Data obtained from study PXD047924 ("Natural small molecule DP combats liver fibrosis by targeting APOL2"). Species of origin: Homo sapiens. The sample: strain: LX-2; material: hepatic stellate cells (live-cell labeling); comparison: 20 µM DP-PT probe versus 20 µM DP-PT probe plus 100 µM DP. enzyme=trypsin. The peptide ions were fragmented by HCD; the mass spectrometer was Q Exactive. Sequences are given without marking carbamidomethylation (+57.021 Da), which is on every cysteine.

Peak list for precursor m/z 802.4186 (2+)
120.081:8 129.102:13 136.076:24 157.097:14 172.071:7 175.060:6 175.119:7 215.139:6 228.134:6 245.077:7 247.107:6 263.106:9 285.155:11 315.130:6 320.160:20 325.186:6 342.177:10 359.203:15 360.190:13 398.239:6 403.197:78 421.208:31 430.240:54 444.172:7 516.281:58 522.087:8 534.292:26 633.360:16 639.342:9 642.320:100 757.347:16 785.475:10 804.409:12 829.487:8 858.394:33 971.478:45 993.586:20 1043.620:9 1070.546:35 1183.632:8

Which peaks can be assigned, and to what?
- 129.102: a1+
- 136.076: Imm-Y
- 157.097: b1+
- 175.119: y1+
- 215.139: int TL
- 320.160: b2+
- 342.177: y3-NH3+
- 359.203: y3+
- 403.197: b3-H2O+
- 421.208: b3+
- 430.240: y4+
- 516.281: b4-H2O+
- 534.292: b4+
- 633.360: b5+
- 642.320: y6+
- 757.347: y7+
- 829.487: b7-H2O+
- 858.394: y8+
- 971.478: y9+
- 1070.546: y10+
- 1183.632: y11+

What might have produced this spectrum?
(+43.01)-LYTLVLTDPDAPSR [strong, 90%]

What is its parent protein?
Phosphatidylethanolamine-binding protein 1 (PEBP1, P30086), residues 63 to 76.

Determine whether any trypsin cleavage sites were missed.
The peptide contains none.

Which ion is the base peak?
m/z 642.320, ion y6+, the last 6 residues (PDAPSR), charge 1+.

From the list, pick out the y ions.
y1, y3, y4, y6, y7, y8, y9, y10 and y11.